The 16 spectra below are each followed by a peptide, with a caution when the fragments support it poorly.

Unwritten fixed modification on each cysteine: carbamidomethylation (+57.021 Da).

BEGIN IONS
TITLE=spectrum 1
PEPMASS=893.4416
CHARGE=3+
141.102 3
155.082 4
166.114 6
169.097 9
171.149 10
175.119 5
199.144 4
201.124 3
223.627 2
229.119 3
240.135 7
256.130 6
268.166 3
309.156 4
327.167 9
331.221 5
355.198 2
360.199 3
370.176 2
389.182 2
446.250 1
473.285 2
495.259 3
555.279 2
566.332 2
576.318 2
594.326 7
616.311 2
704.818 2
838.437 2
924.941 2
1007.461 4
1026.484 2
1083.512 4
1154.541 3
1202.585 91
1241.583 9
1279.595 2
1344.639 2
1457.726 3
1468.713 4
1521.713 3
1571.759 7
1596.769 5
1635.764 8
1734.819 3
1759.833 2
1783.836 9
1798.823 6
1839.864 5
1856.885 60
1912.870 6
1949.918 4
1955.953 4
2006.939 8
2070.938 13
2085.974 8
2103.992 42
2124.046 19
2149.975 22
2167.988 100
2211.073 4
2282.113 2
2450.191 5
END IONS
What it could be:
  VEPAASPAVPYGAGGISAGGMNNHLGGAR	confident
Share of listed intensity explained: 31% | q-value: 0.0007
Annotated peaks:
175.119	y1
201.124	a2
229.119	b2
240.135	internal PAA
256.130	internal ASP
268.166	internal PAV
327.167	internal PAAS
355.198	internal SPAV
360.199	y4
389.182	internal PYGA
473.285	y5
495.259	internal PAASPA
555.279	b6
838.437	y8
1026.484	y10
1083.512	y11
1154.541	y12
1241.583	y13
1468.713	y16
1596.769	y18
1759.833	y19
1839.864	y20-NH3
1856.885	y20
1955.953	y21
2124.046	y23
2211.073	y24
2282.113	y25
2450.191	y27

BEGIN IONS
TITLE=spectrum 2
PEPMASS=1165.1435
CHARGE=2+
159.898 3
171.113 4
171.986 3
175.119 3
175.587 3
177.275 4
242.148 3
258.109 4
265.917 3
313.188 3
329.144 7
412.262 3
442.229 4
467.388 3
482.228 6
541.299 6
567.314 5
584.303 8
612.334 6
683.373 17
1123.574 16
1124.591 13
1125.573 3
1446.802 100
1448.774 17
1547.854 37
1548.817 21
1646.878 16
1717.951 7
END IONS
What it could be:
  VAIQEAAVTPLLPVLAYEFER	probable
Share of listed intensity explained: 66% | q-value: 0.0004
Annotated peaks:
171.113	b2
175.119	y1
242.148	internal IQ
258.109	internal QE
313.188	internal AIQ
329.144	internal QEA
442.229	internal AIQE
541.299	b5
612.334	b6
683.373	b7
1123.574	y9
1446.802	y12
1547.854	y13
1717.951	y15

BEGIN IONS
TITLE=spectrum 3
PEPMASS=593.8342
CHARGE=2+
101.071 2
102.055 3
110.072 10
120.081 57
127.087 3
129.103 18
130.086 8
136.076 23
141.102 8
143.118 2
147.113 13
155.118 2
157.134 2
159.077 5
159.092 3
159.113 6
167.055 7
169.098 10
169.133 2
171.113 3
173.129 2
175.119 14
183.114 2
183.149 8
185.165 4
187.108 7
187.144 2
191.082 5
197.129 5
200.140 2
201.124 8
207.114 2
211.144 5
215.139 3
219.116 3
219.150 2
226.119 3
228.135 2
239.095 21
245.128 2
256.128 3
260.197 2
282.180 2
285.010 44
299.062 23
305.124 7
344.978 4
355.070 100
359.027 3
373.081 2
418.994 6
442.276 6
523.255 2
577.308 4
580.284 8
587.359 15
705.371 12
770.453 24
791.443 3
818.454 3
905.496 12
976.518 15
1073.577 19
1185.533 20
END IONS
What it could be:
  IPASIQAMLSR	confident
Share of listed intensity explained: 16% | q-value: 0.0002
Annotated peaks:
101.071	Imm-Q
175.119	y1
183.149	a2
211.144	b2
245.128	y2-NH3
282.180	b3
577.308	y5
705.371	y6
818.454	y7
905.496	y8
976.518	y9
1073.577	y10

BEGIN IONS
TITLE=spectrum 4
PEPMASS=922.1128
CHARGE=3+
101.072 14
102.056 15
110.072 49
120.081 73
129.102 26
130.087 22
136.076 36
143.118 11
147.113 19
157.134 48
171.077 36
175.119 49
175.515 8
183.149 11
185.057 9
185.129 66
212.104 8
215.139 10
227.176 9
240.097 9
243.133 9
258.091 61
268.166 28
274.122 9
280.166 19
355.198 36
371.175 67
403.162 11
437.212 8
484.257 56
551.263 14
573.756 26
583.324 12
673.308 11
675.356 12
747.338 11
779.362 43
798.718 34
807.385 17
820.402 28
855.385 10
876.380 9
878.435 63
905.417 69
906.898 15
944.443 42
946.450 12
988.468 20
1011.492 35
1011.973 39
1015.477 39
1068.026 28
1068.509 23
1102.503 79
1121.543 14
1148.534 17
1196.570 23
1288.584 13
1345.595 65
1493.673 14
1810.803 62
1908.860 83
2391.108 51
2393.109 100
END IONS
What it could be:
  LATSPCILVTSEFGWSAHMEQIMR	confident
Share of listed intensity explained: 56% | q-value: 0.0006
Annotated peaks:
101.072	Imm-Q
102.056	Imm-E
110.072	Imm-H
120.081	Imm-F
157.134	a2
175.119	y1
185.129	b2
227.176	internal IL
258.091	internal PC
268.166	b3-H2O
274.122	internal CI
355.198	b4-H2O
371.175	internal PCI
484.257	internal PCIL
583.324	internal PCILV
673.308	y11++
807.385	y6
905.417	y15++
944.443	y7
1011.492	y17++
1015.477	y8
1068.026	y18++
1102.503	y9
1196.570	y20++
1288.584	y10
1345.595	y11
1908.860	y16

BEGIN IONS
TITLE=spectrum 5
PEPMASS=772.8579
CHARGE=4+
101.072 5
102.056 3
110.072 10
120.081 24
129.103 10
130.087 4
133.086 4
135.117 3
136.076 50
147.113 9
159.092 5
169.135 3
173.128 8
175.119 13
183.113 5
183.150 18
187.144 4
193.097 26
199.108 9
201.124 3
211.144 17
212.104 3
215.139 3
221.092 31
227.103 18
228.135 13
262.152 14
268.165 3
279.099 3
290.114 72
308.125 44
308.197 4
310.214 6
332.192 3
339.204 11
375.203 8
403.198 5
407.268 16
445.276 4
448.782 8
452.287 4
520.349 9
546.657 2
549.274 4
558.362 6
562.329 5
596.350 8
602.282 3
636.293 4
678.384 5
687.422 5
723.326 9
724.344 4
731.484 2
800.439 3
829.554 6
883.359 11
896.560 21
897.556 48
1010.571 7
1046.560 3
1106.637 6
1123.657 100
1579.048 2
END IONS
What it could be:
  LPPIVPLVYDFDEDDLSNYCSSTADSR	probable
Share of listed intensity explained: 26% | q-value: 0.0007
Annotated peaks:
102.056	Imm-E
120.081	Imm-F
136.076	Imm-Y
175.119	y1
183.150	a2
211.144	b2
262.152	y2
308.197	b3
310.214	internal PIV
407.268	internal PPIV
520.349	b5
636.293	y6
723.326	y7
829.554	b8
883.359	y8

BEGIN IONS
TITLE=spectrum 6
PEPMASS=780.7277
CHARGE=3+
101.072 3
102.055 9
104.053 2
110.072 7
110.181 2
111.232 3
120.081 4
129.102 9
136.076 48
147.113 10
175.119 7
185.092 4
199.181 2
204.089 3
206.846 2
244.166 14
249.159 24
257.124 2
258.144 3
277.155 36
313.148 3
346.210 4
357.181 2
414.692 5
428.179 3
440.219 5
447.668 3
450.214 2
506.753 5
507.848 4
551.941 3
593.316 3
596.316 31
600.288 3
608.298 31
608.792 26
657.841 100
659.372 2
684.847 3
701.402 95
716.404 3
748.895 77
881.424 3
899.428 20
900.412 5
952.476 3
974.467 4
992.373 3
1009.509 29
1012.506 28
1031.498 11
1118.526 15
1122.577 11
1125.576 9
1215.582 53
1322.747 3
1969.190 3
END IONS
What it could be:
  VNNNKEEALLPSGGEEEALAQK	probable
Share of listed intensity explained: 29% | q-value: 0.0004
Annotated peaks:
101.072	Imm-Q
102.055	Imm-E
129.102	y1-H2O
147.113	y1
258.144	y2-NH3
346.210	y3
414.692	b7++
428.179	internal PSGGE
450.214	b8++
506.753	b9++
608.298	y12++
659.372	y6
881.424	b8-H2O
899.428	b8
974.467	y9
1012.506	b9
1031.498	y10
1118.526	y11
1125.576	b10
1215.582	y12

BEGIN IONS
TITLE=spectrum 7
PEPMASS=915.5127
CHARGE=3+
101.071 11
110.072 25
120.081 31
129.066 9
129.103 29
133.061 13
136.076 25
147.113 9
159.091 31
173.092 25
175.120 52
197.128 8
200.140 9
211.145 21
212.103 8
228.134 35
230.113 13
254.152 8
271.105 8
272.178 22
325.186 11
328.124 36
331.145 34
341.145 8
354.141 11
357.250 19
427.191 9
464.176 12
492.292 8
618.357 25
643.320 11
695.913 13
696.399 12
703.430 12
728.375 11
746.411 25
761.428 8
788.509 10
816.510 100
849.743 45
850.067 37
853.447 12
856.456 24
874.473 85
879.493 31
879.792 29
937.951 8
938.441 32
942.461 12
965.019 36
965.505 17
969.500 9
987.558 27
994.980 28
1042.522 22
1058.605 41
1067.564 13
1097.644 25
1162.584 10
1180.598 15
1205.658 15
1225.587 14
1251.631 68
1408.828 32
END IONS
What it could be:
  RPLPAPALPPSPLTMFAIQQSTGVVR	probable
Share of listed intensity explained: 44% | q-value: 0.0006
Annotated peaks:
101.071	Imm-Q
120.081	Imm-F
175.120	y1
211.145	internal PL
618.357	y6
695.913	b14-H2O++
696.399	b14-NH3++
703.430	b7
746.411	y7
761.428	b15-H2O++
788.509	a8
816.510	b8
856.456	y8-H2O
874.473	y8
879.493	b17++
965.019	y18++
987.558	y9
1058.605	y10
1097.644	b11
1205.658	y11
1408.828	b14

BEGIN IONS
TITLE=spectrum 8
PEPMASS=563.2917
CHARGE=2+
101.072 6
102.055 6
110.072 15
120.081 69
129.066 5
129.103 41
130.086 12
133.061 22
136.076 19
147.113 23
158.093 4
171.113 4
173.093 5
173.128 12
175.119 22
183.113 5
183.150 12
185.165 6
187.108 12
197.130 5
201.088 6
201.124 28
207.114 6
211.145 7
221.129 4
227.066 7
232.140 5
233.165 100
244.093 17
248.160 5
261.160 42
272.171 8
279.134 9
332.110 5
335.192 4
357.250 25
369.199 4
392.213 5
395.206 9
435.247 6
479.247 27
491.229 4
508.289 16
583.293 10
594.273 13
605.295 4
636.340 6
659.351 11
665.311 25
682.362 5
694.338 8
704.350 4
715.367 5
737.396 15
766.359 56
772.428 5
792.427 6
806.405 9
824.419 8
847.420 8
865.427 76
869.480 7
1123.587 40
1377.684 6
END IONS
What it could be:
  FIVTADSGSTK	confident
Share of listed intensity explained: 57% | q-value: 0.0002
Annotated peaks:
120.081	Imm-F
129.103	y1-H2O
130.086	y1-NH3
147.113	y1
173.093	internal TA
173.128	internal VT-CO
183.113	internal VT-H2O
201.124	internal VT
233.165	a2
248.160	y2
261.160	b2
335.192	y3
392.213	y4
479.247	y5
594.273	y6
665.311	y7
766.359	y8
847.420	y9-H2O
865.427	y9

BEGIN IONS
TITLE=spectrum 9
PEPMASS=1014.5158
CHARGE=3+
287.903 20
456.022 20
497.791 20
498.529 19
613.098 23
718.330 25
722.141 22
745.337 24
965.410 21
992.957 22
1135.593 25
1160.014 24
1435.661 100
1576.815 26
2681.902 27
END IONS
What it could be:
  AAVYALQALYAMAGIVPSEDYLNTPSNAK	possible
Annotated peaks:
718.330	y13++
1135.593	b11
1435.661	y13

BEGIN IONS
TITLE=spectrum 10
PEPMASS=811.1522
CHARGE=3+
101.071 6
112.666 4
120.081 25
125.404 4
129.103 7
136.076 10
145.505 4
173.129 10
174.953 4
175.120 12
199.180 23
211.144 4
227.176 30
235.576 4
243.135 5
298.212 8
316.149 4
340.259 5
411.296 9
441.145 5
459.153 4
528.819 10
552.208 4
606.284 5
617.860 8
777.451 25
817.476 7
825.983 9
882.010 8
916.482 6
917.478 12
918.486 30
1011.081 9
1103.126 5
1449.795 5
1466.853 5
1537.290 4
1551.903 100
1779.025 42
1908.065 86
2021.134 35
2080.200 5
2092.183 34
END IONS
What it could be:
  LLLALEQVPGLLDAFSRPLPLR	probable
Share of listed intensity explained: 71% | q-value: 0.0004
Annotated peaks:
101.071	Imm-Q
120.081	Imm-F
175.120	y1
199.180	a2
211.144	internal PL
227.176	b2
243.135	internal LE
298.212	internal LLA
340.259	b3
411.296	b4
528.819	y9++
817.476	y15-NH3++
825.983	y15++
1011.081	y18++
1551.903	y14
1779.025	y16
1908.065	y17
2021.134	y18
2092.183	y19

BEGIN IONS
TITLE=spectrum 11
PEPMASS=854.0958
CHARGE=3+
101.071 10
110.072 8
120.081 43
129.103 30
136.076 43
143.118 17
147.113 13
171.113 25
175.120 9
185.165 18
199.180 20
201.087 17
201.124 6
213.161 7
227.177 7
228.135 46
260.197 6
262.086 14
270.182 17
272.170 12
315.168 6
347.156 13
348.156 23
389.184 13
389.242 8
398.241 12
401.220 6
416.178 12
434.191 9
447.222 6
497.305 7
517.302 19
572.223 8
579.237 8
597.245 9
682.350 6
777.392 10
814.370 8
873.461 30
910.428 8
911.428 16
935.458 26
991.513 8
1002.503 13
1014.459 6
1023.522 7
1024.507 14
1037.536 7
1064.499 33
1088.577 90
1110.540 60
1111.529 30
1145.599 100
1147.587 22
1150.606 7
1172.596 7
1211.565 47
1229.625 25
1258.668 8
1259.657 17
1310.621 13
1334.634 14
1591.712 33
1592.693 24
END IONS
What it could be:
  VDKAPQETYADIGGLEDQIQEIK	probable
Share of listed intensity explained: 17% | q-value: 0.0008
Annotated peaks:
101.071	Imm-Q
129.103	y1-H2O
136.076	Imm-Y
147.113	y1
260.197	y2
389.242	y3
517.302	y4
873.461	y7
1002.503	y8
1172.596	y10
1229.625	y11

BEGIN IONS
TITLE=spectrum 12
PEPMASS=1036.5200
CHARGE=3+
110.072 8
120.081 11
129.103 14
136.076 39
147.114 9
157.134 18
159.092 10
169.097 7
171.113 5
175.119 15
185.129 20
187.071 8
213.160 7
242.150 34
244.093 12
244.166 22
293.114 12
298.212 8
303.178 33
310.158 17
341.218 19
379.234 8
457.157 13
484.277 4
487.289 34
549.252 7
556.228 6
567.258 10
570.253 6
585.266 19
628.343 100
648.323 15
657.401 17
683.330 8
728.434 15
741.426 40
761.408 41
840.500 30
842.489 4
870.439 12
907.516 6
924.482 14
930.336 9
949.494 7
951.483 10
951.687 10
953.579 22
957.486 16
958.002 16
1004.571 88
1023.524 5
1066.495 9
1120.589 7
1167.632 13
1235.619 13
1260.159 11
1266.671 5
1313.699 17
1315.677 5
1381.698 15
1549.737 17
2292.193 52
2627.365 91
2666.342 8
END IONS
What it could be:
  AIIDAIHDGTLDQADYEVYPGWGLHIPK	probable
Share of listed intensity explained: 26% | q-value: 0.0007
Annotated peaks:
110.072	Imm-H
129.103	y1-H2O
136.076	Imm-Y
147.114	y1
157.134	a2
159.092	Imm-W
185.129	b2
244.166	y2
298.212	b3
484.277	b5
648.323	internal PGWGLH
907.516	y8
1004.571	y9
1120.589	b11
1167.632	y10
1235.619	b12
1549.737	b15

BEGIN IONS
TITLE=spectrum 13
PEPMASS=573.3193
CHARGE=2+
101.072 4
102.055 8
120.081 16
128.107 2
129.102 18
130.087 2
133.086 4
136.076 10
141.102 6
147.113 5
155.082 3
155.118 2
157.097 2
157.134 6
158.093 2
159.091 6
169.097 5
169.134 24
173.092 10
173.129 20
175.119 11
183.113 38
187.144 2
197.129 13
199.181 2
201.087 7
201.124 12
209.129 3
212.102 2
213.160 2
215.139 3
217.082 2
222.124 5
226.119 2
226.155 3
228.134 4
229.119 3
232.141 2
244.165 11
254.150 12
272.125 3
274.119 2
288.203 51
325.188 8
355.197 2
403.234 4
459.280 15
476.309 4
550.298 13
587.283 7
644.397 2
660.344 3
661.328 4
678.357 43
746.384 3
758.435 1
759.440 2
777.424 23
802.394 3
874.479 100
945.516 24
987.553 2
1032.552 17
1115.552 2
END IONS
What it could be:
  LSAPVQFDLR	confident
Share of listed intensity explained: 76% | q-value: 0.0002
Annotated peaks:
101.072	Imm-Q
120.081	Imm-F
141.102	internal AP-CO
158.093	y1-NH3
169.097	internal AP
169.134	internal PV-CO
173.129	a2
175.119	y1
183.113	b2-H2O
197.129	internal PV
201.124	b2
228.134	internal VQ
229.119	internal DL
244.165	a3
254.150	b3-H2O
288.203	y2
325.188	internal PVQ
355.197	internal SAPV
403.234	y3
550.298	y4
587.283	internal PVQFD
660.344	y5-H2O
661.328	y5-NH3
678.357	y5
777.424	y6
874.479	y7
945.516	y8
1032.552	y9

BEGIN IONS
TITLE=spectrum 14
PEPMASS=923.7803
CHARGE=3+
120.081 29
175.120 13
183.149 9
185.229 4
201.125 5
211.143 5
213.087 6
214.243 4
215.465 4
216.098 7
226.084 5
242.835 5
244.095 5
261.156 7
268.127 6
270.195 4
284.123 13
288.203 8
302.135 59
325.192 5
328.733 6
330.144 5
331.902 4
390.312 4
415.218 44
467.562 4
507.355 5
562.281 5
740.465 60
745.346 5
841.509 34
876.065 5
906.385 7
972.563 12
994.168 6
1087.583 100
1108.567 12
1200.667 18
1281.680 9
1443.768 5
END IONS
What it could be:
  ASQNTCAMLTTFNEIDMTPLIELR	probable
Share of listed intensity explained: 56% | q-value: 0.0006
Annotated peaks:
120.081	Imm-F
175.120	y1
183.149	internal PL-CO
211.143	internal PL
216.098	internal SQ
226.084	internal NE-H2O
244.095	internal NE
270.195	y2-H2O
288.203	y2
740.465	y6
841.509	y7
972.563	y8
1087.583	y9
1200.667	y10
1443.768	y12

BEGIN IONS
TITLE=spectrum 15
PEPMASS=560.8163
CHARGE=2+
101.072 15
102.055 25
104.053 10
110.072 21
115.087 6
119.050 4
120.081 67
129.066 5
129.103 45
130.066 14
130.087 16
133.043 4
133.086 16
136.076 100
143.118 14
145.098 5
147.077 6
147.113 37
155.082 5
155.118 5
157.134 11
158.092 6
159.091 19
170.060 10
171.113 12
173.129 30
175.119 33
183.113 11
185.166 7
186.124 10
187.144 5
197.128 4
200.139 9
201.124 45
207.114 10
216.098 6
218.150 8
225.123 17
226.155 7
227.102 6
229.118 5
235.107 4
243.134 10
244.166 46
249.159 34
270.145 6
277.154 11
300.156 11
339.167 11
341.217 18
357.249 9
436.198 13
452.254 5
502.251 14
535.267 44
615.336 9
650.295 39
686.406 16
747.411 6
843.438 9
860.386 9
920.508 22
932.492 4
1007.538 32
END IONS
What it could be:
  LSSFTVELPK	confident
Share of listed intensity explained: 39% | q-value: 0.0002
Annotated peaks:
102.055	Imm-E
120.081	Imm-F
129.103	y1-H2O
130.087	y1-NH3
147.113	y1
173.129	a2
183.113	b2-H2O
201.124	b2
226.155	y2-H2O
244.166	y2
270.145	b3-H2O
357.249	y3
686.406	y6
920.508	y8
1007.538	y9

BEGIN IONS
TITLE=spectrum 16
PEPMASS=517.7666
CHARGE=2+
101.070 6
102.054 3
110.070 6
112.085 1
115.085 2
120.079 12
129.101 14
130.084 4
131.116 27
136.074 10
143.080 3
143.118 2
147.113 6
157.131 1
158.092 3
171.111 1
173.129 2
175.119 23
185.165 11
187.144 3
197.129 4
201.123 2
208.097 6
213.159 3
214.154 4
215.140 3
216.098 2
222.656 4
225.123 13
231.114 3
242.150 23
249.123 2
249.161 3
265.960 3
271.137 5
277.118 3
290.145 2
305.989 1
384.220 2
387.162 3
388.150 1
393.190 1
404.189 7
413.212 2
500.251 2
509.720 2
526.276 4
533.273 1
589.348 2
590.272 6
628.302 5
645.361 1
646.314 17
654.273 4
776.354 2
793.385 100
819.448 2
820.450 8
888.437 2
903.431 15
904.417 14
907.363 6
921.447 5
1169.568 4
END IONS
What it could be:
  LQFELNDR	confident
Share of listed intensity explained: 60% | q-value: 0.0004
Annotated peaks:
101.070	Imm-Q
102.054	Imm-E
112.085	Imm-R-NH3
120.079	Imm-F
158.092	y1-NH3
175.119	y1
214.154	a2
225.123	b2-NH3
242.150	b2
249.123	internal FE-CO
277.118	internal FE
290.145	y2
387.162	y3-NH3
404.189	y3
500.251	b4-H2O
628.302	y5-H2O
646.314	y5
776.354	y6-NH3
793.385	y6
903.431	y7-H2O
904.417	y7-NH3
921.447	y7

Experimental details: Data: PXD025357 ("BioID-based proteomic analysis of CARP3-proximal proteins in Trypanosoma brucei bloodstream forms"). The sample was prepared from Trypanosoma brucei. The sample was digested using trypsin. Spectra were acquired on Q Exactive. Fragment peaks have been charge-reduced to 1+ wherever their charge could be determined.